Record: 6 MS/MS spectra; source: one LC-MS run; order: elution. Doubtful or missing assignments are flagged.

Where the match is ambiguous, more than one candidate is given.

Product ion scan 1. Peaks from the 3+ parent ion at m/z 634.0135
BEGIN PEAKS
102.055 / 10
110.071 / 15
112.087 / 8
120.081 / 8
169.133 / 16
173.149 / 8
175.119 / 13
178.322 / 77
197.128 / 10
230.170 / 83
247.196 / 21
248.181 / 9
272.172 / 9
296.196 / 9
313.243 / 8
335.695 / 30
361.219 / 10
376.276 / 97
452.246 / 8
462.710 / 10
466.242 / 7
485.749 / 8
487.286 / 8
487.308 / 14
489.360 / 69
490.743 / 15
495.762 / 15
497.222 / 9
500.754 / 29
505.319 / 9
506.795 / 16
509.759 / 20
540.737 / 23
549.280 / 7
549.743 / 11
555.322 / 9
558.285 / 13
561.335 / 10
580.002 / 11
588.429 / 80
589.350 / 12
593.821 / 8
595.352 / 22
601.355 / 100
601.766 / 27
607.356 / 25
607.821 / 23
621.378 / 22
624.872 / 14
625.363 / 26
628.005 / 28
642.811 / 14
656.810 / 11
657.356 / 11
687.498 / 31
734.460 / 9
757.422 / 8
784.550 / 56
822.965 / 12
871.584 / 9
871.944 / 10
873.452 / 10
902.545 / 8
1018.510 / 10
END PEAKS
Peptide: (tmt)-RTNS(ph)SSSSPVVLK(tmt)
Confidence: likely
Alternatives: (tmt)-RTNSS(ph)SSSPVVLK(tmt) [long shot]; (tmt)-RTNSSSS(ph)SPVVLK(tmt) [long shot]
Same sequence; the site is what is uncertain.
Taxon: Mus musculus
Explained peaks under the best match: {"112.09": "immonium R-NH3", "169.13": "internal PV-CO", "197.13": "internal PV", "230.17": "tag ion", "296.20": "internal PVV", "335.70": "b4-H3PO4++", "376.28": "y1+", "462.71": "b6-H2O++", "466.24": "b7-H3PO4++", "489.36": "y2+", "509.76": "b8-H3PO4++", "549.74": "b8-H2O++", "558.29": "b9-H3PO4++", "588.43": "y3+", "607.82": "b10-H3PO4++", "656.81": "b10++", "657.36": "b11-H3PO4++", "687.50": "y4+", "757.42": "b5-H3PO4+", "784.55": "y5+", "871.58": "y6+", "1018.51": "b8-H3PO4+"}

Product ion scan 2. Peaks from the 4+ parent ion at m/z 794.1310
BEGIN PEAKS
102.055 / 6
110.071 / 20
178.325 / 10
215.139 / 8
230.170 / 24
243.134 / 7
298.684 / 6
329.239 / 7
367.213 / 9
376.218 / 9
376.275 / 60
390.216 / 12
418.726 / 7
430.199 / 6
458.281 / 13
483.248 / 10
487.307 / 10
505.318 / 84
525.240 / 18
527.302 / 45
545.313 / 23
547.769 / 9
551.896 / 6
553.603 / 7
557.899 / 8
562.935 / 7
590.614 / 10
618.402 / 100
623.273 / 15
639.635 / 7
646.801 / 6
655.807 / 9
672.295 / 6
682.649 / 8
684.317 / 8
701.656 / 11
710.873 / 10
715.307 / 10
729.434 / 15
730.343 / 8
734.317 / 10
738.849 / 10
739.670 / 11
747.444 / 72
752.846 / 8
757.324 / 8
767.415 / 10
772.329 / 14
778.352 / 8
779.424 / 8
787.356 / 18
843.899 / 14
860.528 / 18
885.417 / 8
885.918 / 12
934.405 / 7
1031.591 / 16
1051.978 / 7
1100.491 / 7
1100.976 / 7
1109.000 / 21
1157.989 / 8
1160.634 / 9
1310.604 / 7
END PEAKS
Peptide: (tmt)-VESPHGEETDGHS(ph)LTQEGNLELEK(tmt)
Confidence: near certain
Modifications: a TMT 6/10/11-plex tag on the N-terminus, phosphorylation on S13 and a TMT 6/10/11-plex tag on K24; Matched intensity: 69%; Taxon: Mus musculus
Explained peaks: {"102.06": "immonium E", "110.07": "immonium H", "215.14": "internal LT", "230.17": "tag ion", "243.13": "internal LE", "329.24": "b1+", "376.28": "y1+", "390.22": "b5++", "418.73": "b6++", "458.28": "b2+", "483.25": "b7++", "487.31": "y2-H2O+", "505.32": "y2+", "527.30": "b3-H2O+", "545.31": "b3+", "547.77": "b8++", "557.90": "b13+++", "618.40": "y3+", "646.80": "b10-H2O++", "655.81": "b10++", "684.32": "b11++", "729.43": "y4-H2O+", "747.44": "y4+", "752.85": "b12++", "779.42": "b5+", "787.36": "b13-H3PO4++", "843.90": "b14-H3PO4++", "860.53": "y5+", "934.41": "b15-H2O++", "1031.59": "y7+", "1160.63": "y8+", "1310.60": "b10+"}

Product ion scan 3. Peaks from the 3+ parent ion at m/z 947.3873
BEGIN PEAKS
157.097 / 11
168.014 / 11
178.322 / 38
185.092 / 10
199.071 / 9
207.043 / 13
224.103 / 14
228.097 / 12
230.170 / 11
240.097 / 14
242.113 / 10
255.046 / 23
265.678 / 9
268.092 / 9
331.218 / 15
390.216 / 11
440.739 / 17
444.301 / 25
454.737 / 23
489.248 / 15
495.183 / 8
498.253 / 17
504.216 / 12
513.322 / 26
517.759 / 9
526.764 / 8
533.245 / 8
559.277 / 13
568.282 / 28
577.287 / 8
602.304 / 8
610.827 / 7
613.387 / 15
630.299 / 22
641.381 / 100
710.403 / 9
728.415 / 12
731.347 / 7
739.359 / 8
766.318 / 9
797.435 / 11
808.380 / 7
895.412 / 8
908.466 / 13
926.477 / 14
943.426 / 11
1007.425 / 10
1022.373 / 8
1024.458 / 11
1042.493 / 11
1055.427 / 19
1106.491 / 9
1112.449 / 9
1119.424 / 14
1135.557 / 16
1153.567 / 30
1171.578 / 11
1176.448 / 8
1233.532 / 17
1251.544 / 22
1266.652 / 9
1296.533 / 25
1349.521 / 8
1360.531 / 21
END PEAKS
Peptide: (tmt)-TLS(ph)QSS(ph)ESGTLPSGPPGHTM(ox)EVSC(mmts)
Confidence: likely
Alternatives: (tmt)-TLS(ph)QSSES(ph)GTLPSGPPGHTM(ox)EVSC(mmts) [long shot]; (tmt)-TLS(ph)QS(ph)SESGTLPSGPPGHTM(ox)EVSC(mmts) [long shot]
Same sequence; the site is what is uncertain.
Taxon: Mus musculus
Explained peaks under the best match: {"168.01": "y1+", "224.10": "internal PSG-H2O", "230.17": "tag ion", "242.11": "internal PSG", "255.05": "y2+", "331.22": "b1+", "444.30": "b2+", "513.32": "b3-H3PO4+", "641.38": "b4-H3PO4+", "728.42": "b5-H3PO4+", "739.36": "b4+", "808.38": "b5-H2O+", "895.41": "b6-H3PO4+", "1022.37": "y9+", "1024.46": "b7-H3PO4+", "1055.43": "y10-CH4SO+", "1112.45": "y11-CH4SO+", "1119.42": "y10+", "1176.45": "y11+", "1296.53": "y13-CH4SO+", "1349.52": "b10-H2O+", "1360.53": "y13+"}

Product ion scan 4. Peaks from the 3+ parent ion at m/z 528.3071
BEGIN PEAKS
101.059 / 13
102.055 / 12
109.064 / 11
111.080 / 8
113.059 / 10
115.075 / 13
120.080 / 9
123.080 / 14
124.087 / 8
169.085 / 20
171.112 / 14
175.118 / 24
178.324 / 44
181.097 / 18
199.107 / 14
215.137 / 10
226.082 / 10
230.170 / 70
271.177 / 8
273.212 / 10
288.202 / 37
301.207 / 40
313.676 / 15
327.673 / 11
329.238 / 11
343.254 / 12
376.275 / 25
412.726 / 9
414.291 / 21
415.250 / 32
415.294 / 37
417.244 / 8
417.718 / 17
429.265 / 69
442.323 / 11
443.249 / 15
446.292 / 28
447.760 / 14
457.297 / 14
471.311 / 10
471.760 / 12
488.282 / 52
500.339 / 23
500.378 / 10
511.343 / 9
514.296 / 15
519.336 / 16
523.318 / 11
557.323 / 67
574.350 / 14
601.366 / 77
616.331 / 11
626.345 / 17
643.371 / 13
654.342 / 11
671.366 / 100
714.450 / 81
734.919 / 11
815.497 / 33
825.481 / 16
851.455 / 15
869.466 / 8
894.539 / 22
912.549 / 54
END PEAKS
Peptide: (tmt)-AQQNPTLLAELR
Confidence: near certain
Modifications: a TMT 6/10/11-plex tag on the N-terminus; Matched intensity: 59%; Taxon: Mus musculus
Explained peaks: {"102.06": "immonium E", "171.11": "internal PT-CO", "175.12": "y1+", "181.10": "internal PT-H2O", "199.11": "internal PT", "215.14": "internal TL", "230.17": "tag ion", "271.18": "y2-NH3+", "273.21": "a1+", "288.20": "y2+", "301.21": "b1+", "417.24": "y3+", "429.27": "b2+", "488.28": "y4+", "557.32": "b3+", "601.37": "y5+", "643.37": "a4+", "654.34": "b4-NH3+", "671.37": "b4+", "714.45": "y6+", "815.50": "y7+", "851.46": "b6-H2O+", "869.47": "b6+", "894.54": "y8-H2O+", "912.55": "y8+"}

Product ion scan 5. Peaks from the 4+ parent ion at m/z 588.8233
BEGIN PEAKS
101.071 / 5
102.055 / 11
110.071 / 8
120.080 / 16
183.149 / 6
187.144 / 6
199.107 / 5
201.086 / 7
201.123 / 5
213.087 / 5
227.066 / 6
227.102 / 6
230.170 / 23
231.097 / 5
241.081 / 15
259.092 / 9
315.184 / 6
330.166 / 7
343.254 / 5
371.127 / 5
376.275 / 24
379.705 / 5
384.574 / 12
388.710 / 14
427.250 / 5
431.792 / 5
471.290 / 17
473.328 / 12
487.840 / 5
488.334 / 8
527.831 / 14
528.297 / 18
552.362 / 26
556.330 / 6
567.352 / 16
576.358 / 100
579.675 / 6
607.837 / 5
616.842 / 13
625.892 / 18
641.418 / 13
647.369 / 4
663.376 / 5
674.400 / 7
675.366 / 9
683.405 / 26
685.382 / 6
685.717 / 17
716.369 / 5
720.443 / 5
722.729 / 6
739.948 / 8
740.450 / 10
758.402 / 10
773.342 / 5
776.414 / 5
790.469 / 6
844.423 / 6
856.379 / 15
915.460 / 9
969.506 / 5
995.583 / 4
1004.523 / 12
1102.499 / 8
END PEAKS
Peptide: (tmt)-AGS(ph)TFTIDVPISGRPAPK(tmt)
Confidence: very likely
Alternatives: (tmt)-AGST(ph)FTIDVPISGRPAPK(tmt) [long shot]
Same sequence; the site is what is uncertain.
Modifications: a TMT 6/10/11-plex tag on the N-terminus, phosphorylation on S3 and a TMT 6/10/11-plex tag on K18; Matched intensity: 59%; Taxon: Mus musculus
Explained peaks under the best match: {"120.08": "immonium F", "201.12": "internal IS", "230.17": "tag ion", "330.17": "internal TID", "376.28": "y1+", "384.57": "y9+++", "427.25": "b3-H3PO4+", "471.29": "y7++", "473.33": "y2+", "527.83": "y8++", "528.30": "b4-H3PO4+", "567.35": "y9-H2O++", "576.36": "y9++", "625.89": "y10++", "641.42": "y4+", "674.40": "y11-H2O++", "675.37": "b5-H3PO4+", "683.41": "y11++", "739.95": "y12++", "740.45": "y12++ isotope", "773.34": "b5+", "776.41": "b6-H3PO4+", "790.47": "y13++", "856.38": "b6-H2O+", "1004.52": "b8-H3PO4+", "1102.50": "b8+"}

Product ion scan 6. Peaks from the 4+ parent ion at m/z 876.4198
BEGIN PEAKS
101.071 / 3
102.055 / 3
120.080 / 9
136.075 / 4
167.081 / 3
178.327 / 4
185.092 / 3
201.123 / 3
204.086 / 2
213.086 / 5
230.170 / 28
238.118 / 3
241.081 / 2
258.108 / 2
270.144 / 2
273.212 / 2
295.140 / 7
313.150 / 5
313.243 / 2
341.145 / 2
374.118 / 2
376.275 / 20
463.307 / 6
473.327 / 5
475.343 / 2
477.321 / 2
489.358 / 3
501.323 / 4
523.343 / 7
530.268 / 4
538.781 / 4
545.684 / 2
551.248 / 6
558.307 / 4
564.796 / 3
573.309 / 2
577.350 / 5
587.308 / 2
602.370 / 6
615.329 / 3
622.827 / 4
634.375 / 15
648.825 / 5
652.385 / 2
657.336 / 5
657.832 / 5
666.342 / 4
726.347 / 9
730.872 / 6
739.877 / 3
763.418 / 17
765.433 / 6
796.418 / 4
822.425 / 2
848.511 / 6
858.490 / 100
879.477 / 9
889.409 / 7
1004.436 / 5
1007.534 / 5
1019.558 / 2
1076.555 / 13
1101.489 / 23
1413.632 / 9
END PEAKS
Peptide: (tmt)-VTATYNQS(ph)PASFLSSILPSQPDYC(mmts)NSK(tmt)
Confidence: near certain
Modifications: a TMT 6/10/11-plex tag on the N-terminus, phosphorylation on S8, methylthio (MMTS) blocking on C24 and a TMT 6/10/11-plex tag on K27; Matched intensity: 43%; Taxon: Mus musculus
Explained peaks: {"101.07": "immonium Q", "120.08": "immonium F", "136.08": "immonium Y", "230.17": "tag ion", "295.14": "internal PSQ-H2O", "313.15": "internal PSQ", "341.15": "internal QPD", "376.28": "y1+", "463.31": "y2+", "473.33": "a3+", "501.32": "b3+", "551.25": "y7++", "577.35": "y3+", "602.37": "b4+", "726.35": "y4+", "765.43": "b5+", "879.48": "b6+", "889.41": "y5+", "1004.44": "y6+", "1007.53": "b7+", "1076.56": "b8-H3PO4+", "1101.49": "y7+", "1413.63": "y10+"}

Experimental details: The biological material was derived from Mus musculus. Recorded for this sample: strain: C57BL/6J; material: quadriceps muscle; extract: TiO2 phosphopeptide enrichment (acetyl-lysine flow-through); sex: female; mixed groups: young, aged, aged + Corylin, pooled reference. For digestion, trypsin was used. The peptides were measured on Orbitrap Fusion Lumos.